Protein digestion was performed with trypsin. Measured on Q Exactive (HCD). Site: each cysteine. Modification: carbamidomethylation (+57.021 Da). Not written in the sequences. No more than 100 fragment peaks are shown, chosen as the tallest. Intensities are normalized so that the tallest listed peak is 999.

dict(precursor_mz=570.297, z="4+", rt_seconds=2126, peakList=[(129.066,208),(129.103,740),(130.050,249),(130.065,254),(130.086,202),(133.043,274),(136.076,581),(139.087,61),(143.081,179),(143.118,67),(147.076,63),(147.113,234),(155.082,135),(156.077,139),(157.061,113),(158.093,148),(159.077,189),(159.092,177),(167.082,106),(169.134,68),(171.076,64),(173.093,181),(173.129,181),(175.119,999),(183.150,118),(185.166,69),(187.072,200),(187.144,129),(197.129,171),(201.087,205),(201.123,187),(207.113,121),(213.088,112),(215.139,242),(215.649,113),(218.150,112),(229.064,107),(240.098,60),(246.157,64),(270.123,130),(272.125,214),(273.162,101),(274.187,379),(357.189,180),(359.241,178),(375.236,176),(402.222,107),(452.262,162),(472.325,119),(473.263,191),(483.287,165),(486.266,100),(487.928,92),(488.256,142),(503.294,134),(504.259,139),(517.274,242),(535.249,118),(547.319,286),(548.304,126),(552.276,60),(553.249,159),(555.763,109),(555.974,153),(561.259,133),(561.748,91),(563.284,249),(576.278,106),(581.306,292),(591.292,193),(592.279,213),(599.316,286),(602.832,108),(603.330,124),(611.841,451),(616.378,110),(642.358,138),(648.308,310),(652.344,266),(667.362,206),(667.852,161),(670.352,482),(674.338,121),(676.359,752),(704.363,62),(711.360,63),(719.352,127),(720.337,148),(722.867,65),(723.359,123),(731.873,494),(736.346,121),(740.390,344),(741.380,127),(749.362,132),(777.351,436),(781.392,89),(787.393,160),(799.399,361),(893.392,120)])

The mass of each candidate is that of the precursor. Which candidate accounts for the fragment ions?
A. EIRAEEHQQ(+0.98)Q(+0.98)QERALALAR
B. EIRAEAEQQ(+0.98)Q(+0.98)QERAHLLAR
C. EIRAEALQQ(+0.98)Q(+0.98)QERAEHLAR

EIRAEAEQQ(+0.98)Q(+0.98)QERAHLLAR, listed as B.

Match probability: 0.85
Lower-ranked matches: EIRAEAEQQ(+0.98)QQ(+0.98)ERAHLLAR, probability 0.10
Fragment annotation, assuming the first:
* 158.09 = y1-NH3
* 175.12 = y1
* 215.14 = a2
* 246.16 = y2
* 272.13 = internal-AEA
* 357.19 = internal-RAE
* 359.24 = y3
* 452.26 = b4-H2O
* 472.33 = y4
* 483.29 = y8++
* 547.32 = y9++
* 581.31 = b5-H2O
* 599.32 = b5
* 602.83 = y10-H2O++
* 603.33 = y10-NH3++
* 611.84 = y10++
* 642.36 = a6
* 652.34 = b6-H2O
* 667.85 = y11-NH3++
* 670.35 = b6
* 676.36 = y11++
* 731.87 = y12-NH3++
* 740.39 = y12++
* 781.39 = b7-H2O
* 799.40 = b7